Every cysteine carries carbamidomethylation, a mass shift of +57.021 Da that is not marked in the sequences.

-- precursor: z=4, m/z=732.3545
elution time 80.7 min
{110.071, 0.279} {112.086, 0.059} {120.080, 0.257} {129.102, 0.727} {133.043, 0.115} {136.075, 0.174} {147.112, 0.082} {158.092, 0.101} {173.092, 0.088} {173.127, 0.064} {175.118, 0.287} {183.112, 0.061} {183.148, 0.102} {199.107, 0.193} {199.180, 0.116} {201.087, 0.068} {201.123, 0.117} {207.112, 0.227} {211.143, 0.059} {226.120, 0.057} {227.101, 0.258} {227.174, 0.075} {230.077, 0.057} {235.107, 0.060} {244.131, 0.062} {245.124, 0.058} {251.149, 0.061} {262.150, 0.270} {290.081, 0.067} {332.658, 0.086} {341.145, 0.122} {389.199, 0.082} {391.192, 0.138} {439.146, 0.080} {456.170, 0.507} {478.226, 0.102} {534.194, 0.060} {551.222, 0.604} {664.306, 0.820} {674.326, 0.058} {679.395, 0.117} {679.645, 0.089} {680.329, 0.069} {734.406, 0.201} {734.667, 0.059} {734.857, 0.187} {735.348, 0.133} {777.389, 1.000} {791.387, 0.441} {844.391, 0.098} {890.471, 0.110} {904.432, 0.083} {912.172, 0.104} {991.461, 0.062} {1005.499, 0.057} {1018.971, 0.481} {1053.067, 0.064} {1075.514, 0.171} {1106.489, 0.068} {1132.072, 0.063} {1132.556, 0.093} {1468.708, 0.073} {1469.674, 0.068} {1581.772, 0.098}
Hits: {"SFKDFLSCRPTEIPENDILLCESR": 0.99}
PTMs: only the fixed ones; Molecular formula: C126H200N34O42S2; Precursor error: -3.8 ppm; Bond coverage: 12 of 23; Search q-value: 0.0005; Organism: Homo sapiens; Measured neutral mass: 2925.389 Da; Order taken from the database: S1-F2, K3-D4, F5-I13, P14-E15
Peaks accounted for: y1 = 175.118, y2 = 262.150, y3 = 391.192, y4 = 551.222, y5 = 664.306, y5++ = 332.658, y6 = 777.389, y6++ = 389.199, y7 = 890.471, y8 = 1005.499, b2 = 235.107, b4 = 478.226, b13 = 1581.772, b13++ = 791.387, b15++ = 904.432, b17++ = 1018.971, b17+++ = 679.645, b18++ = 1075.514, y1-NH3 = 158.092, y2-NH3 = 245.124, y4-NH3 = 534.194, a2 = 207.112, int LS-CO = 173.127, int LS-H2O = 183.112, int IP-CO = 183.148, int PT = 199.107, int IL-CO = 199.180, int LS = 201.123, int IP = 211.143, int PE = 227.101, int IL = 227.174, int ND = 230.077, int CE = 290.081, int PEN = 341.145, int PEND = 456.170, imm(R-NH3) = 112.086, imm(F) = 120.080, imm(C(cam)) = 133.043

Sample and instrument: Sample: Homo sapiens. Experimental condition: strain: Expi293F; material: purified recombinant PBAF complex bound to acetylated nucleosome; treatment: DSS cross-linking with ADP-BeF3. Digest: trypsin. Instrument: Q Exactive (fragmentation by HCD).